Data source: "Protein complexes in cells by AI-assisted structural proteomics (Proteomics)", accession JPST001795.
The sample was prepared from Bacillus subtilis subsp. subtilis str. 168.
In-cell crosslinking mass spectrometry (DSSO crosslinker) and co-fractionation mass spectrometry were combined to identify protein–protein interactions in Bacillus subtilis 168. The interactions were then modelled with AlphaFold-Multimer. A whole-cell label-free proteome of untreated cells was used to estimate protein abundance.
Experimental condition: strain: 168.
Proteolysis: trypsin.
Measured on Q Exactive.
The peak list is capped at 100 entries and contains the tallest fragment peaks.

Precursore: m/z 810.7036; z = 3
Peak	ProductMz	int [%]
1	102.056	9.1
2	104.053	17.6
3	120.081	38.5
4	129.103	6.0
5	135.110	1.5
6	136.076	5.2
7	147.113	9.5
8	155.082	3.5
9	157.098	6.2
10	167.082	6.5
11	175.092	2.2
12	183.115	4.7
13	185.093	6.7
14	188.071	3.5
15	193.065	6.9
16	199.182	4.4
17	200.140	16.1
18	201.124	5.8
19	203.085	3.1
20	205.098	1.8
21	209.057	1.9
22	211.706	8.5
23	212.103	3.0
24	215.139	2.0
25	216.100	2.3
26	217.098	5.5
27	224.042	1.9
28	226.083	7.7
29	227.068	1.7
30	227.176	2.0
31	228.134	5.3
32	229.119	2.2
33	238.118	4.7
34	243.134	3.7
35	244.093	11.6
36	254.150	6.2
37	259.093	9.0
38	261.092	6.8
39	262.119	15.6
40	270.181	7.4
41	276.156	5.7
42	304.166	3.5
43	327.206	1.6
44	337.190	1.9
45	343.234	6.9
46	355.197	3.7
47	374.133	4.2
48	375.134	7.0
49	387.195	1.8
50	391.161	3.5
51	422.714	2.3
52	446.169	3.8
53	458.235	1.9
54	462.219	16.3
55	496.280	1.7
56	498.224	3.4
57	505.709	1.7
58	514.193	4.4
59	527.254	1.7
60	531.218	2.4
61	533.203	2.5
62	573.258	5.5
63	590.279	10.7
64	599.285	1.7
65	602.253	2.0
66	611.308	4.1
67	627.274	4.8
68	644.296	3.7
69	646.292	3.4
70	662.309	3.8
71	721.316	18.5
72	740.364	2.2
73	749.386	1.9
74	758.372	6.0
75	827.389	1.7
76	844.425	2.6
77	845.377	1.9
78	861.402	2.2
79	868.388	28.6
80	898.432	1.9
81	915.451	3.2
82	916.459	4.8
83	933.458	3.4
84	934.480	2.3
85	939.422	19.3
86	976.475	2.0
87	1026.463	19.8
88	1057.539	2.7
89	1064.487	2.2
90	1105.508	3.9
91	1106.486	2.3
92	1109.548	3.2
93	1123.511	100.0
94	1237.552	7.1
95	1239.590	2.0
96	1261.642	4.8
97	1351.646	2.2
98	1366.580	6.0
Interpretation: FNEGTLLSAMENPSAFMQGEEK
How sure: 0.99
Close rivals: none close
Chemical formula: C104H160N26O37S2; Calculated mass: 2429.0879 Da; Matched intensity: 72%; Cleavages seen: 15 of 21; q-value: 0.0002
What each peak is:
imm(E) 102.056
imm(M) 104.053
imm(F) 120.081
y1-18 129.103
y1 147.113
int. PS-28 157.098
int. PS-18 167.082
int. AM-28 175.092
int. LS-18 183.115
int. PS 185.093
int. LL-28 199.182
int. LS 201.124
int. AM 203.085
int. NP 212.103
int. TL 215.139
int. NE-28 216.100
int. NE-18 226.083
int. LL 227.176
int. NE 244.093
int. EE 259.093
int. ME 261.092
b2 262.119
y2 276.156
b3-17 374.133
int. MEN 375.134
b3 391.161
int. AMEN 446.169
y4 462.219
b5-18 531.218
y5-17 573.258
y5 590.279
b6-18 644.296
b6 662.309
y6 721.316
b7-17 758.372
b8-18 844.425
y7 868.388
b9-18 915.451
b9 933.458
y8 939.422
y9 1026.463
y10-18 1105.508
y10-17 1106.486
y10 1123.511
y11 1237.552
y12 1366.580